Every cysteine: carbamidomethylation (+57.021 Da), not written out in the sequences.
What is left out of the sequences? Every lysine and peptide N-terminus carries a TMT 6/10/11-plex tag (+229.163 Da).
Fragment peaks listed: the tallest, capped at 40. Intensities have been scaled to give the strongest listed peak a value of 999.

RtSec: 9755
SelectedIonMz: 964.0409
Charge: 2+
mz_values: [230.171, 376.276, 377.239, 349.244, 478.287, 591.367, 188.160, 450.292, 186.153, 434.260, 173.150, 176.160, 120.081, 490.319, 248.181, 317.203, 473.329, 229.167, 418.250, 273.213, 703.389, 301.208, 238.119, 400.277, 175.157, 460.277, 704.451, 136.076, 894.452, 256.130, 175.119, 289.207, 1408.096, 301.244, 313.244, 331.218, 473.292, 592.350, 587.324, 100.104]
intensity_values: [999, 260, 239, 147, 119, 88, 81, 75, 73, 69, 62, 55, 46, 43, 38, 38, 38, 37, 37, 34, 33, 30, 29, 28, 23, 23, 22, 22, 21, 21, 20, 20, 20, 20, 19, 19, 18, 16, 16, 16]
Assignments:
m/z 230.17: intact tag
m/z 376.28: y(1)
m/z 377.24: b(1)
m/z 349.24: a(1)
m/z 478.29: b(2)
m/z 591.37: y(3)
m/z 450.29: a(2)
m/z 120.08: imm. F
m/z 490.32: y(2)
m/z 238.12: internal TPG-H2O
m/z 460.28: b(2)-H2O
m/z 704.45: y(4)
m/z 256.13: internal TPG
m/z 473.29: y(2)-NH3
Best match: FTPGTFTNQITNK (prob. 99%)
Modifications: only the fixed ones; Elemental formula: C82[13C]8H141N19[15N]2O25; Mass error: +2.9 ppm; Explained intensity: 71%; Bonds covered: 6 of 12; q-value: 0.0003; Protein: Small ribosomal subunit protein uS2 (EHUX00137_LOCUS29396, R1E369); Location: 103-115; Organism: Emiliania huxleyi; Measured neutral mass: 1926.067 Da

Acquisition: Sample organism: Emiliania huxleyi. Digestion was done with trypsin. Mass spectrometer: Q Exactive HF. Fragmentation method: HCD.